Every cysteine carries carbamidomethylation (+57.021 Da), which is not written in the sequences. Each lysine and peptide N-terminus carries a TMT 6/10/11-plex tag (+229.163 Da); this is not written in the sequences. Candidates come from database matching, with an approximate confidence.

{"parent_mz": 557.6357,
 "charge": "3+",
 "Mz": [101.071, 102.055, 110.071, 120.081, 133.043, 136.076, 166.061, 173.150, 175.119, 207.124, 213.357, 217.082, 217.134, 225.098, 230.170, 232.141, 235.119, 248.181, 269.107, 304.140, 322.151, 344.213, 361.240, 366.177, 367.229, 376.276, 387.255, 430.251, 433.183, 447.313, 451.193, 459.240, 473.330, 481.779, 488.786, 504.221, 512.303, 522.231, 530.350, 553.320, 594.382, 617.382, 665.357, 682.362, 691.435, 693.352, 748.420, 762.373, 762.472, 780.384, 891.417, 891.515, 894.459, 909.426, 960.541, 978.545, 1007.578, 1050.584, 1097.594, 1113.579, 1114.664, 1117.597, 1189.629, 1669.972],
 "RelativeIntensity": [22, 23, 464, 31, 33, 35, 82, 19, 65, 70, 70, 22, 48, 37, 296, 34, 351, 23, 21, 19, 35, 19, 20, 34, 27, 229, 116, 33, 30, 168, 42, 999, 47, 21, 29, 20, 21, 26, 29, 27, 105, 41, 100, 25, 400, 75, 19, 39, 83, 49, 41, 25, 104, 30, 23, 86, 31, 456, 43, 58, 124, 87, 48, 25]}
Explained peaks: 376.276 y1 | 447.313 y2 | 594.382 y3 | 691.435 y4 | 762.472 y5 | 891.515 y6 | 978.545 y7 | 344.213 b2 | 459.240 b3 | 693.352 b5 | 780.384 b6 | 909.426 b7 | 960.541 y7-18 | 1097.594 y8-18 | 762.373 b6-18 | 891.417 b7-18 | 665.357 a5 | 207.124 PH-28 internal | 217.082 SE internal | 225.098 HS internal | 235.119 PH internal | 304.140 PHS-18 internal | 322.151 PHS internal | 451.193 PHSE internal | 522.231 PHSEA internal | 102.055 E immonium | 110.071 H immonium | 120.081 F immonium | 230.170 tag ion
Match: GGDPHSEAPFAK [confident]
Elemental formula: C69[13C]8H117N17[15N]2O22
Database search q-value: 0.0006
Taxon: Homo sapiens
Residues whose order the peaks leave open: G1-G2, P4-H5

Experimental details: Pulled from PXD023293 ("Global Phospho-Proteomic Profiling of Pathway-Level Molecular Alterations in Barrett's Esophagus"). The sample was sourced from Homo sapiens. Conditions of this sample: material: esophageal biopsy; multiplexed: Barrett's esophagus, paired adjacent normal and non-Barrett's control biopsies. Proteins were cut into peptides with trypsin. Spectra were acquired on Q Exactive HF-X. Where isotope peaks gave a fragment's charge, it was converted to its singly charged m/z.